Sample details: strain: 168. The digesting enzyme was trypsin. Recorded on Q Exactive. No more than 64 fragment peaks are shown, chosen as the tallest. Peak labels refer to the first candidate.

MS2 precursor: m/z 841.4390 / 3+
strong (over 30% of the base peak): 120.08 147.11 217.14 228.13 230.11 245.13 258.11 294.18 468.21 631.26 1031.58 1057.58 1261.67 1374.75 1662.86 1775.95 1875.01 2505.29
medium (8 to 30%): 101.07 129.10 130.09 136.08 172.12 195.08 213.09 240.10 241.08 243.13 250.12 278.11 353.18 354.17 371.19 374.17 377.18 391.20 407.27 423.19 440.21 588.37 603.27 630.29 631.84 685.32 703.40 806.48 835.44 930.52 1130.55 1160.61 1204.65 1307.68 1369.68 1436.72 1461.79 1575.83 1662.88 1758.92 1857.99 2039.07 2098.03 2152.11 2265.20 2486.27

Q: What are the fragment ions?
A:
- a1, 101.07
- Imm-F, 120.08
- y1-H2O, 129.10
- y1-NH3, 130.09
- Imm-Y, 136.08
- y1, 147.11
- int. LN, 228.13
- a2, 230.11
- b2-H2O, 240.10
- b2-NH3, 241.08
- int. EL, 243.13
- int. NY-CO, 250.12
- b2, 258.11
- int. NY, 278.11
- y2, 294.18
- b3-H2O, 353.18
- b3-NH3, 354.17
- b3, 371.19
- int. NYV, 377.18
- int. LNY, 391.20
- y3, 407.27
- b4-NH3, 468.21
- b5-H2O, 630.29
- y7, 806.48
- parent-H2O 3+, 835.44
- y10, 1057.58
- b10-H2O, 1130.55
- y11, 1204.65
- y12, 1261.67
- y13, 1374.75
- y14, 1461.79
- y15, 1575.83
- y16, 1662.86
- y17-NH3, 1758.92
- y17, 1775.95
- y18-NH3, 1857.99
- y18, 1875.01
- b20-H2O, 2098.03
- y20, 2152.11
- y21, 2265.20

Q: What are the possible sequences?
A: QELNYVLSNSLGFGGHNATLIFK
Estimated probability: 0.99

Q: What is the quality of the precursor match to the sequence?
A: The calculated m/z comes out at 841.4395, for an error of -0.5 ppm.

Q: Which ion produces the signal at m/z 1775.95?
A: The peak at m/z 1775.95 is y17: the last 17 residues (LSNSLGFGGHNATLIFK), charge 1+.

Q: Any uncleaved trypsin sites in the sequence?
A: None present.

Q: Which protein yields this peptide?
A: 3-oxoacyl-[acyl-carrier-protein] synthase 2 (fabF, O34340), residues 387 to 409.